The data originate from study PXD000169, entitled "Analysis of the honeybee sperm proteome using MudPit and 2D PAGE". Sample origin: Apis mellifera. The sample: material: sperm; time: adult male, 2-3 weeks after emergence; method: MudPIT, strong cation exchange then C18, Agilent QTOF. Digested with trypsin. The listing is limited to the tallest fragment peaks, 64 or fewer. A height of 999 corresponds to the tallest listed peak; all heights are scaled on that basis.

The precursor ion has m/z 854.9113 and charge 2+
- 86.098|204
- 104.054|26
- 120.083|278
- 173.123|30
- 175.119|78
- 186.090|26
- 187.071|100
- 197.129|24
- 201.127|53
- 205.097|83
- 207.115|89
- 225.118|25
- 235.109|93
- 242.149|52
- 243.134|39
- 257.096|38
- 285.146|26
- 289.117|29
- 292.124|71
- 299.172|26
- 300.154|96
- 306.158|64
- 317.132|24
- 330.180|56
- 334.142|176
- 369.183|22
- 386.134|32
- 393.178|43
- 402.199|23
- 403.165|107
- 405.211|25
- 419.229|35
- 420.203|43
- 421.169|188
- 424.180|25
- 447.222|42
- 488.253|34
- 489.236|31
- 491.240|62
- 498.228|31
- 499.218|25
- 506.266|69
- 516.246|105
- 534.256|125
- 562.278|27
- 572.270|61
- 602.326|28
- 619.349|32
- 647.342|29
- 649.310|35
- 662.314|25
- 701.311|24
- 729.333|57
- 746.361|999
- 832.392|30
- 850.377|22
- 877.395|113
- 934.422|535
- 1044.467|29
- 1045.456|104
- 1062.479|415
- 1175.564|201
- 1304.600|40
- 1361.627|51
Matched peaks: y1 +R at 175.12, y2 +M at 306.16, y3 +N at 420.20, y4 +A at 491.24, y5 +A at 562.28, y6 +S at 649.31, y7 +P at 746.36, y8 +M at 877.40, y9 +G at 934.42, y10 +Q at 1062.48, y11 +I at 1175.56, y12 +E at 1304.60, y13 +G at 1361.63, b2 +IS at 201.13, b4 +FG at 405.21, b5 +E at 534.26, b6 +I at 647.34, y7-NH3 at 729.33, y10-H2O at 1044.47, y10-NH3 at 1045.46, b3-H2O at 330.18, b5-H2O at 516.25, a5 at 506.27, a6 at 619.35, int QG at 186.09, int GE at 187.07, int FG at 205.10, int SF-CO at 207.12, int SF at 235.11, int IQ at 242.15, int EI at 243.13, int SFG at 292.12, int IQG at 299.17, int GEI at 300.15, int QGM at 317.13, int FGE at 334.14, int SFGE at 421.17, int FGEI at 447.22, imm. L/I at 86.10, imm. M at 104.05, imm. F at 120.08
Likeliest peptide: ISFGEIQGMPSAANMR - 0.99
Elemental formula: C72H117N21O23S2
Precursor mass error: +0.5 ppm
Explained intensity: 87%
Backbone bonds with an ion: 14 of 15
Measured neutral mass: 1707.808 Da